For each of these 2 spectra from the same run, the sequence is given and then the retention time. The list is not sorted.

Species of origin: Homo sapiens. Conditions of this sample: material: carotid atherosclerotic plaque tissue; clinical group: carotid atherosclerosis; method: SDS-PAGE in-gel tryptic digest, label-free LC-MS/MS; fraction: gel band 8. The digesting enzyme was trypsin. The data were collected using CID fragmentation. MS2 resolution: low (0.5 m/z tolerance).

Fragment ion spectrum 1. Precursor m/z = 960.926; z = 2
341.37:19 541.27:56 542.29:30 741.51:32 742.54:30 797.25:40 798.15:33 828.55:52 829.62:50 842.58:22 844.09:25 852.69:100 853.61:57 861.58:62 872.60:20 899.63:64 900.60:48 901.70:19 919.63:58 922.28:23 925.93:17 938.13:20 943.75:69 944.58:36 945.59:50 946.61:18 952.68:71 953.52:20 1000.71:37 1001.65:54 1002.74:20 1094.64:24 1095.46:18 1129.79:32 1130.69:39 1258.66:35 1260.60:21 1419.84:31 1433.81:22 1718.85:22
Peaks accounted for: 341.37 = y3 | 541.27 = y5 | 741.51 = y7 | 828.55 = y8 | 899.63 = y9 | 1000.71 = y10 | 1129.79 = y11 | 1258.66 = y12 | 797.25 = y14++
Matches:
1) AEQC(+71.04)C(+57.02)EETASSISLHGK - good
Retention time: 61.5 min

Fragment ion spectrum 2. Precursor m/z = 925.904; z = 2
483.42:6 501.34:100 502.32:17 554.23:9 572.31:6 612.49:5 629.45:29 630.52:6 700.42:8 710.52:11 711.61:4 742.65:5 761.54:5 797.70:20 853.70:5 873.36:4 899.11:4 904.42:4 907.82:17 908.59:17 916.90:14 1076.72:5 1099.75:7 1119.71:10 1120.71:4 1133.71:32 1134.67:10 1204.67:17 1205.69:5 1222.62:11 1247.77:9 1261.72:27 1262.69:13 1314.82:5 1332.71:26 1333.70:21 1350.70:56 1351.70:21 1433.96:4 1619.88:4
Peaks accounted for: 629.45 = y6 | 742.65 = y7 | 1076.72 = y9 | 1133.71 = y10 | 1204.67 = y11 | 1261.72 = y12 | 1332.71 = y13 | 1433.96 = y14 | 797.70 = y15++ | 1222.62 = b11 | 1350.70 = b12 | 1619.88 = b15 | 483.42 = y5-H2O | 612.49 = y6-NH3 | 1314.82 = y13-H2O | 572.31 = b5-H2O | 700.42 = b7-H2O | 501.34 = y5 or b4-H2O | 916.90 = p-H2O++ | 630.52 = y6 iso1 | 1134.67 = y10 iso1 | 1262.69 = y12 iso1 | 1333.70 = y13 iso1 | 1351.70 = b12 iso1
Matches:
1) EQC(+57.02)TAGAGC(+57.02)C(+71.04)LQPATGR - good
Retention time: 59.1 min